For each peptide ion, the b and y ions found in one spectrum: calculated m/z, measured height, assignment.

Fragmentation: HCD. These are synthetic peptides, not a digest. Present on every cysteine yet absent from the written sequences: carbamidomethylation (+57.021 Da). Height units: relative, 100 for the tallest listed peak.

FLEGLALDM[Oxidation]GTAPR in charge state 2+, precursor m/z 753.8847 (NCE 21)
[175.119,2] y1
[261.160,32] b2
[272.172,50] y2
[343.209,31] y3
[390.202,19] b3
[444.257,4] y4
[447.224,17] b4
[474.234,2] y9++
[501.278,15] y5
[530.776,2] y10++
[559.287,4] y11++
[560.308,34] b5
[623.808,43] y12++
[631.345,38] b6
[648.313,15] y6
[680.350,7] y13++
[744.429,22] b7
[763.340,65] y7
[859.456,7] b8
[876.424,67] y8
[947.461,100] y9
[1006.491,3] b9
[1060.546,11] y10
[1063.513,2] b10
[1117.567,37] y11
[1164.561,13] b11
[1235.598,18] b12
[1246.610,24] y12

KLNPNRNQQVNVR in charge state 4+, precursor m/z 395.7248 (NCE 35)
[175.119,35] y1
[242.186,7] b2
[274.187,21] y2
[284.166,4] b5++
[356.229,21] b3
[362.217,4] b6++
[388.230,100] y3
[408.890,1] y10+++
[419.238,12] b7++
[453.282,3] b4
[483.267,28] b8++
[487.299,35] y4
[507.284,6] y8++
[547.297,14] b9++
[564.305,7] y9++
[612.831,2] y10++
[615.357,4] y5
[726.395,2] y12++

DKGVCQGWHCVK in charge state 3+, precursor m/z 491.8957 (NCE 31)
[147.113,24] y1
[244.129,14] b2
[246.181,7] y2
[272.139,15] y4++
[280.628,2] b5++
[301.151,5] b3
[344.658,1] b6++
[365.179,5] y5++
[393.689,6] y6++
[400.219,9] b4
[406.212,34] y3
[457.719,3] y7++
[534.738,6] b9++
[537.734,56] y8++
[543.271,52] y4
[560.250,7] b5
[587.268,12] y9++
[614.753,7] b10++
[615.779,100] y10++
[664.287,2] b11++
[679.826,4] y11++
[688.308,3] b6
[729.350,14] y5
[745.330,6] b7
[786.372,34] y6
[914.430,10] y7
[931.409,2] b8
[1074.461,11] y8

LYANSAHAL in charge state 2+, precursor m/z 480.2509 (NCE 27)
[132.102,14] y1
[203.139,2] y2
[277.155,29] b2
[340.198,12] y3
[348.192,3] b3
[411.235,5] y4
[414.704,3] b8++
[423.709,2] y8++
[462.235,5] b4
[498.267,5] y5
[612.310,19] y6
[683.347,100] y7
[846.410,31] y8

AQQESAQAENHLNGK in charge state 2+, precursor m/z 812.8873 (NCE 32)
[147.113,3] y1
[200.103,100] b2
[204.134,28] y2
[318.177,58] y3
[328.162,44] b3
[431.261,27] y4
[457.204,19] b4
[544.236,12] b5
[568.320,43] y5
[584.789,8] y11++
[615.273,7] b6
[649.310,8] y12++
[682.363,38] y6
[713.339,16] y13++
[811.406,33] y7
[882.443,71] y8
[1010.501,35] y9
[1081.538,54] y10
[1168.571,93] y11
[1194.513,16] b11
[1297.613,61] y12
[1307.597,8] b12
[1421.640,7] b13
[1425.672,22] y13

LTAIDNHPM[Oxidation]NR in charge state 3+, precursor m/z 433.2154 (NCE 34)
[175.119,9] y1
[215.139,18] b2
[267.129,4] y4++
[286.176,2] b3
[289.162,5] y2
[335.658,12] y5++
[392.680,15] y6++
[436.197,4] y3
[450.193,24] y7++
[506.735,23] y8++
[533.250,100] y4
[542.254,27] y9++
[592.777,15] y10++
[670.309,13] y5
[784.352,8] y6
[899.379,17] y7
[1012.463,3] y8

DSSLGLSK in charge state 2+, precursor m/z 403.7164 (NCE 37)
[147.113,35] y1
[203.066,13] b2
[234.145,100] y2
[347.229,17] y3
[404.250,84] y4
[517.334,25] y5
[604.366,27] y6
[691.398,3] y7

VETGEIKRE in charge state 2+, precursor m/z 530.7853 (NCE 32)
[229.118,39] b2
[304.162,6] y2
[330.166,2] b3
[366.206,11] y6++
[416.730,52] y7++
[432.257,10] y3
[457.259,3] b8++
[481.251,24] y8++
[516.230,2] b5
[545.341,17] y4
[674.383,9] y5
[731.405,35] y6
[832.452,100] y7
[961.495,24] y8

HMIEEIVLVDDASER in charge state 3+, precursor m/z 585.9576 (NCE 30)
[175.119,10] y1
[269.107,6] b2
[377.184,8] b6++
[382.191,6] b3
[391.194,9] y3
[396.180,1] y7++
[426.718,11] b7++
[452.722,1] y8++
[462.231,23] y4
[483.260,2] b8++
[511.233,6] b4
[577.258,35] y5
[640.276,51] b5
[692.285,100] y6
[753.360,85] b6
[791.353,79] y7
[852.428,73] b7
[904.437,52] y8
[965.512,22] b8
[1003.505,6] y9